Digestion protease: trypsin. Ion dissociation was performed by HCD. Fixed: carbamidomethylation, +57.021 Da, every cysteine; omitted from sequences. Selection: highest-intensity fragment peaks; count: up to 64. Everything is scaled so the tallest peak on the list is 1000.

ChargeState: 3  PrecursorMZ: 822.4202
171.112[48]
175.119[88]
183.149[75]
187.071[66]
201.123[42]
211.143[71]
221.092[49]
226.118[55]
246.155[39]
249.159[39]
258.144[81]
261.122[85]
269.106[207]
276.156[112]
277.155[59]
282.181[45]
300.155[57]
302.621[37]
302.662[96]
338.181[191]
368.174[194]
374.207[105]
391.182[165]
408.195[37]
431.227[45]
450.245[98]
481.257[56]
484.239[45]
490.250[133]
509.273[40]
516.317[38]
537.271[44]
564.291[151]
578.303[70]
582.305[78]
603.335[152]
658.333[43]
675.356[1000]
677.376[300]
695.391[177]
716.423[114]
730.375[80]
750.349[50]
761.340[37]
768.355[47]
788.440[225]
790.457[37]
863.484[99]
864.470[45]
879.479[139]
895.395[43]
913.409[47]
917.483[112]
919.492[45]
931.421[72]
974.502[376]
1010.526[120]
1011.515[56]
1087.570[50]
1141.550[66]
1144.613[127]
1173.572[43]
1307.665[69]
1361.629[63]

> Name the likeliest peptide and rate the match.
MHVLTIPALSDNYMYLLVDEK
Confidence: 99%

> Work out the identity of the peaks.
677.376: b6-H2O
269.106: b2
368.174: b3
695.391: b6
391.182: y3
603.335: y5
564.291: b5-H2O
879.479: y7
490.250: y4
1010.526: y8
716.423: y6
276.156: y2
863.484: b8
258.144: y2-H2O
582.305: b5
481.257: b4
484.239: internal-PALSD
282.181: internal-IPA
1173.572: y9
408.195: internal-MYL

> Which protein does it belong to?
hydroxyacylglutathione hydrolase (EmuJ_000704000, A0A068Y8E0), residues 23 to 43.

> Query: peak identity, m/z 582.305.
m/z 582.305 corresponds to b5, i.e. the first 5 residues (MHVLT), charge 1+.

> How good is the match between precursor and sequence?
theoretical_mz=822.4200; error=+0.2 ppm.